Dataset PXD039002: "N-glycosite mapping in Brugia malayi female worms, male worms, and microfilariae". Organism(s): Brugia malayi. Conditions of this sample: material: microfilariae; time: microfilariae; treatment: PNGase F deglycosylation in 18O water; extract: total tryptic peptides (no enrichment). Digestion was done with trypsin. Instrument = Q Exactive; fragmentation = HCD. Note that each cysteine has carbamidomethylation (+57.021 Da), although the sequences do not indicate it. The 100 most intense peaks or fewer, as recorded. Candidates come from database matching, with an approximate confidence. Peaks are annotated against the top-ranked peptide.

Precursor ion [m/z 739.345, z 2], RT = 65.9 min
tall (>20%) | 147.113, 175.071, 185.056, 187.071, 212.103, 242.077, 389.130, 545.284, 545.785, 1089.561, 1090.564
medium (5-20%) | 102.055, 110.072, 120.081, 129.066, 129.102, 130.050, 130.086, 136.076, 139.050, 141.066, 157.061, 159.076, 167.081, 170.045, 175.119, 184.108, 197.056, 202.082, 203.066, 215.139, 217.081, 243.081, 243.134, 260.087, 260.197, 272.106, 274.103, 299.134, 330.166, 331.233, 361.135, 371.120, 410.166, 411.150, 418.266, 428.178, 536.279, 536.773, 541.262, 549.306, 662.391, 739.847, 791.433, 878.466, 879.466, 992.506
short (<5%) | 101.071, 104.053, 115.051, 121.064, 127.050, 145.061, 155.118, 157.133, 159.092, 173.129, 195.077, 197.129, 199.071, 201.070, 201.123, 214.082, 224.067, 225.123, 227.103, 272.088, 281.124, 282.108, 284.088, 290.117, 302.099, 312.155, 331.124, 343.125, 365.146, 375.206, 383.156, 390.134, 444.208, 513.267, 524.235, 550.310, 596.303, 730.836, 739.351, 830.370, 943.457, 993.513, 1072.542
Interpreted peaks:
147.113: y1+ +K
260.197: y2+ +I
331.233: y3+ +A
418.266: y4+ +S
549.306: y5+ +M
662.391: y6+ +L
791.433: y7+ +E
878.466: y8+ +S
992.506: y9+ +N
1089.561: y10+ +P
545.284: y10++
203.066: b2+ +DS
260.087: b3+ +G
389.130: b4+ +E
129.102: y1-H2O+
130.086: y1-NH3+
1072.542: y10-NH3+
536.279: y10-H2O++
536.773: y10-NH3++
185.056: b2-H2O+
242.077: b3-H2O+
371.120: b4-H2O+
175.071: a2+
361.135: a4+
730.836: parent-NH3++
127.050: int(SG-H2O)
141.066: int(SA-H2O)
145.061: int(SG)
159.076: int(SA)
184.108: int(PN-CO)
187.071: int(GE)
199.071: int(SE-H2O)
202.082: int(NS)
212.103: int(PN)
215.139: int(EL-CO)
217.081: int(SE)
225.123: int(EL-H2O)
227.103: int(EP)
243.134: int(EL)
272.106: int(MSA-H2O)
274.103: int(SGE)
281.124: int(PNS-H2O)
290.117: int(MSA)
299.134: int(PNS)
312.155: int(SEL-H2O)
330.166: int(SEL)
331.124: int(NSE)
428.178: int(EPNS)
444.208: int(NSEL)
541.262: int(PNSEL)
102.055: Imm-E
104.053: Imm-M
243.081: b3-H2O+ isotope
390.134: b4+ isotope
545.785: y10++ isotope
550.310: y5+ isotope
879.466: y8+ isotope
993.513: y9+ isotope
1090.564: y10+ isotope
Rank 1: DSGEPNSELMSAIK
Conf.: confident
Source protein: Superoxide dismutase (Bm13778, A0A0K0IYY8)
Measured neutral mass: 1476.675 Da